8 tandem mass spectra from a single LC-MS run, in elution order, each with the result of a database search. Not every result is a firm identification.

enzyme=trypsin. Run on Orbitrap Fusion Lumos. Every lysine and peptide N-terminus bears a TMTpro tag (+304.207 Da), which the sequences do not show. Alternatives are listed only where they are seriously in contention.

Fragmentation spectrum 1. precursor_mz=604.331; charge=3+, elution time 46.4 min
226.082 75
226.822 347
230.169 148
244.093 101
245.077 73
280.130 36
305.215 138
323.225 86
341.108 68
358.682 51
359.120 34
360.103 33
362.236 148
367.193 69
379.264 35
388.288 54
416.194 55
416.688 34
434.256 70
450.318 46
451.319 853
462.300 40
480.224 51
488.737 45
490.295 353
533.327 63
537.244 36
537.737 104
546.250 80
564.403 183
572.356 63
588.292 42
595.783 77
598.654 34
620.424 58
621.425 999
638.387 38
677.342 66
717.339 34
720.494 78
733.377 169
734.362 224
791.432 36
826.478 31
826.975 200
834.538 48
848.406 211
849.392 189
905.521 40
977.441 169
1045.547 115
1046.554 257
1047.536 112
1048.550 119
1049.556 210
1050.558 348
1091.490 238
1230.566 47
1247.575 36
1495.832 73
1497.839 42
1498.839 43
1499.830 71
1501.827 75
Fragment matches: y1 +K (451.319); y2 +I (564.403); y3 +G (621.425); y4 +V (720.494); y5 +N (834.538); b1 +G (362.236); b2 +Q (490.295); b4 +NE (733.377); b5 +D (848.406); b6 +Q(+0.98) (977.441); b7 +N (1091.490); b9 +VG (1247.575); b9-NH3 (1230.566); a2 (462.300); p-NH3+++ (598.654); int(NE-H2O) (226.082); int(NE) (244.093); int(ED) (245.077); int(NED-H2O) (341.108); int(NED) (359.120); cleaved tag (305.215)
Candidate: GQNEDQ(+0.98)NVGIK
Estimated probability: 50%
Also possible: GQN(+0.98)EDQNVGIK (confidence 45%)
Observed mass: 1809.971 Da

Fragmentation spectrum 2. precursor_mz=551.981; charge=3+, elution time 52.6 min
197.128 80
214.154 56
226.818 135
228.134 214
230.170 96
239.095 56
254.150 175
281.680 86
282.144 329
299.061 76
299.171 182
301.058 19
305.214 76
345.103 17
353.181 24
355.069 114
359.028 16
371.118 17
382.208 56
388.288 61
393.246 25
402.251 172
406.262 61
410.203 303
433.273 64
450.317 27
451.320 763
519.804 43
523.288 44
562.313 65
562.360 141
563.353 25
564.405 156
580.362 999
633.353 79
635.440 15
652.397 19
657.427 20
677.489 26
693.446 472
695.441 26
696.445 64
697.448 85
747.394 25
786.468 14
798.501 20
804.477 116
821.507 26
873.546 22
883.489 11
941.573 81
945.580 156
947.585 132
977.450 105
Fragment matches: y1 +K (451.320); y2 +L (564.405); y3 +I (677.489); b1 +Q (433.273); b2 +E (562.313); b3 +A (633.353); b4 +N (747.394); b6 +N(+0.98)D (977.450); int(NN(+0.98)D) (345.103); cleaved tag (305.214)
Candidate: QEANN(+0.98)DILK
Estimated probability: 90%
Also possible: QEAN(+0.98)NDILK (confidence 5%)
Share of listed intensity explained: 22%
Bonds covered: 7 of 8
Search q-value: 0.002
Observed mass: 1652.921 Da

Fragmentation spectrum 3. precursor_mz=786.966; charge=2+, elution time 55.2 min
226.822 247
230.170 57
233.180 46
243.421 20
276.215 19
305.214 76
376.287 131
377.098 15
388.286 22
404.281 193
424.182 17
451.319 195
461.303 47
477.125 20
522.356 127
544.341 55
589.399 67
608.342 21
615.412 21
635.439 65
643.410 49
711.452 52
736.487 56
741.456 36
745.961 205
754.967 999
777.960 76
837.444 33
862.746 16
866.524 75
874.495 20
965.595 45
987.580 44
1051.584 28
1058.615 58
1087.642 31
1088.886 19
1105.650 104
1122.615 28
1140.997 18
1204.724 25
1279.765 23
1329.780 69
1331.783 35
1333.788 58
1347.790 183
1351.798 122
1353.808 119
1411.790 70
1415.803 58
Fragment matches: y1 +K (451.319); y2 +A (522.356); y3 +L (635.439); y4 +T (736.487); b1 +V (404.281); b2 +G (461.303); b5 +M(+31.99)VN (837.444); b7 +TL (1051.584); b8 +A (1122.615); a1 (376.287); p-H2O++ (777.960); cleaved tag (305.214)
Candidate: VGM(+31.99)VNTLAK
Estimated probability: 90%
Share of listed intensity explained: 25%
Bonds covered: 6 of 8
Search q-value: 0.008
From protein: Major outer membrane protein (Bd0427, Q6MQN4)
Observed mass: 1571.917 Da

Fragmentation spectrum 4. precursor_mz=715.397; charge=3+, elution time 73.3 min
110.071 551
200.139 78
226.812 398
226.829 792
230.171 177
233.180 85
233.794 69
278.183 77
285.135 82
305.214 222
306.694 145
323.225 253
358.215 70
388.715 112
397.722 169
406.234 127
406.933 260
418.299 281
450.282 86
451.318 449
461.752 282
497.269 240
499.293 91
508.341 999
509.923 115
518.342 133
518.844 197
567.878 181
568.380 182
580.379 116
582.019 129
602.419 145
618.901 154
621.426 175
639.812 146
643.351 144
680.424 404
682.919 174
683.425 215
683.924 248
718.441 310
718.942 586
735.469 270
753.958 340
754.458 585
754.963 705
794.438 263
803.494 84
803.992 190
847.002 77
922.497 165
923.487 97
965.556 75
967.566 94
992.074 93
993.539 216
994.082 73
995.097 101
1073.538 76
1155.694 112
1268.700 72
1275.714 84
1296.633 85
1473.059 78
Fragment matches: y1 +K (451.318); y2 +G (508.341); y3 +L (621.426); y4 +N (735.469); b1 +L (418.299); b4 +W(+31.99)SA (794.438); b5 +Q (922.497); b6 +A (993.539); b9 +SSE (1296.633); y4-NH3 (718.441); cleaved tag (305.214)
Candidate: LW(+31.99)SAQASSEINLGK
Estimated probability: 85%
Share of listed intensity explained: 25%
Bonds covered: 9 of 13
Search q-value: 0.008
Observed mass: 2143.169 Da

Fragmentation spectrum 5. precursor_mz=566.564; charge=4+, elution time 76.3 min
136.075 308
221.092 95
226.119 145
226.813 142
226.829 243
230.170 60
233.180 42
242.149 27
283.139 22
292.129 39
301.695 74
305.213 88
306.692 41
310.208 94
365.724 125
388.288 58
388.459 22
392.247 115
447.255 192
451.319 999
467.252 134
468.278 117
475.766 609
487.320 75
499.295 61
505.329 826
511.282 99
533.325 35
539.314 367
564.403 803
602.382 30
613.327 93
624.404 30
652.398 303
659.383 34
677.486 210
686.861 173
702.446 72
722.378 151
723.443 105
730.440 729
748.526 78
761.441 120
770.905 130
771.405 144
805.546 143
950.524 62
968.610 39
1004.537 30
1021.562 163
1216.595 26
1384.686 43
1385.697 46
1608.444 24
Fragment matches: y1 +K (451.319); y7++ (613.327); y8++ +F (686.861); y9++ +A (722.378); y10++ +P (770.905); b1 +Y (468.278); b2 +A (539.314); b3 +I (652.398); a3 (624.404); Y immonium (136.075); cleaved tag (305.213); y10++ 13C (771.405)
Candidate: YAIAPAFTW(+3.99)RPDDK
Estimated probability: 80%
Observed mass: 2262.227 Da

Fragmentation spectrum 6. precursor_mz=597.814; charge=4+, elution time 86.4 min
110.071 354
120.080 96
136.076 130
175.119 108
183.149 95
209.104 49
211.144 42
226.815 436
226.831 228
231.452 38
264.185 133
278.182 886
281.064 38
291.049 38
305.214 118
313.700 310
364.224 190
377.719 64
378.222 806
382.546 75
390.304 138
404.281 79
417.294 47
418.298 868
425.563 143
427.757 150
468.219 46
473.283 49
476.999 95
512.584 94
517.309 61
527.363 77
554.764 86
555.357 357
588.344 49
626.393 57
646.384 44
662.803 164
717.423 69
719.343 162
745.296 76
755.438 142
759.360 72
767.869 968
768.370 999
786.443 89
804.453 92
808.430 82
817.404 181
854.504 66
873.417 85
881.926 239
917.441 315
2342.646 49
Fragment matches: y1 +R (175.119); y4 +TQL (517.309); y5 +A (588.344); y7 +GY (808.430); y11++ (662.803); y12++ +L (719.343); y13++ +P (767.869); y14++ +V (817.404); y15++ +E (881.926); y16++ +A (917.441); b1 +I (418.298); b2 +H (555.357); b2++ (278.182); b3 +A (626.393); b3++ (313.700); b4 +E (755.438); b4++ (378.222); b5 +V (854.504); b5++ (427.757); y13-NH3++ (759.360); y15-NH3++ (873.417); a1 (390.304); a2 (527.363); int(PL-CO) (183.149); int(HA) (209.104); int(PL) (211.144); H immonium (110.071); F immonium (120.080); Y immonium (136.076); cleaved tag (305.214); y13++ 13C (768.370)
Candidate: IHAEVPLSEMFGYATQLR and a sodium ion in place of a proton (+21.982 Da), position not fixed by the fragments
Estimated probability: 90%
Observed mass: 2387.227 Da

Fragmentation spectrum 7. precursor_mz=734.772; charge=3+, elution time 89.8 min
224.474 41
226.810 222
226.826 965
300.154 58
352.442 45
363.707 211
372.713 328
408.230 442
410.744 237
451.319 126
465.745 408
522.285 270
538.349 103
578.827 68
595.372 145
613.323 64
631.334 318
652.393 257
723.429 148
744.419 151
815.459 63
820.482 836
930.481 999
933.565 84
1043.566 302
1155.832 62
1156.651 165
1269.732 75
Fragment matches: y1 +K (451.319); y2 +S (538.349); y3 +G (595.372); y4 +G (652.393); y5 +A (723.429); y6 +P (820.482); y6++ (410.744); y7 +L (933.565); b4 (631.334); b5 +L (744.419); b6 +A (815.459); b7 +D (930.481); b8 +L (1043.566); b9 +L (1156.651); b10 +I (1269.732); b4-H2O (613.323); int(LAD) (300.154)
Candidate: AD(-18.01)GTLADLLILPAGGSK
Estimated probability: 50%
Also possible: ADGT(-18.01)LADLLILPAGGSK (confidence 35%)
From protein: Beta-ketoacyl-[acyl-carrier-protein] synthase III (fabH, Q6MLJ5)
Observed mass: 2201.294 Da

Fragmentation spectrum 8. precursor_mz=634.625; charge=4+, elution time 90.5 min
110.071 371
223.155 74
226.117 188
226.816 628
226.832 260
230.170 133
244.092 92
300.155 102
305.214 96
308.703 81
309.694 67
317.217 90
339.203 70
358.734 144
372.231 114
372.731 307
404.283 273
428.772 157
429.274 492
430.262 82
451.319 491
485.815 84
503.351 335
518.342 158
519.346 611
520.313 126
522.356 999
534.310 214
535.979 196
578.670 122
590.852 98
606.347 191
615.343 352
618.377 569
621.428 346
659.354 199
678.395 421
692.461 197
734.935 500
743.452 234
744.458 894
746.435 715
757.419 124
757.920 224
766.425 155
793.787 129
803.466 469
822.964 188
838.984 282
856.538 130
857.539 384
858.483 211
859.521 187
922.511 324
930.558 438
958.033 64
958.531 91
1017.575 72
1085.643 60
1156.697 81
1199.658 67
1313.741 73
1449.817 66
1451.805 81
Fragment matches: y1 +K (451.319); y2 +A (522.356); y3 +V (621.428); y4 +A (692.461); y10++ (678.395); y11++ +I (734.935); y12++ +H (803.466); y12+++ (535.979); y13++ +A (838.984); b1 +V (404.283); b2 +V (503.351); b3 +D (618.377); b4 +Q (746.435); b5 +L (859.521); b6 +A (930.558); b7++ +H (534.310); b8++ +I (590.852); b9++ +D(+21.98) (659.354); b11++ +LT (766.425); b12++ +L (822.964); b13++ +A (858.483); b14++ +Q (922.511); b15++ +A (958.033); b11-H2O++ (757.419); int(DQ) (244.092); H immonium (110.071); cleaved tag (305.214); b11-H2O++ 13C (757.920); b15++ 13C (958.531)
Candidate: VVDQLAHIDLTLAQAVAK, carrying a sodium ion in place of a proton (+21.982 Da) at an undetermined site
Estimated probability: 90%
Observed mass: 2534.471 Da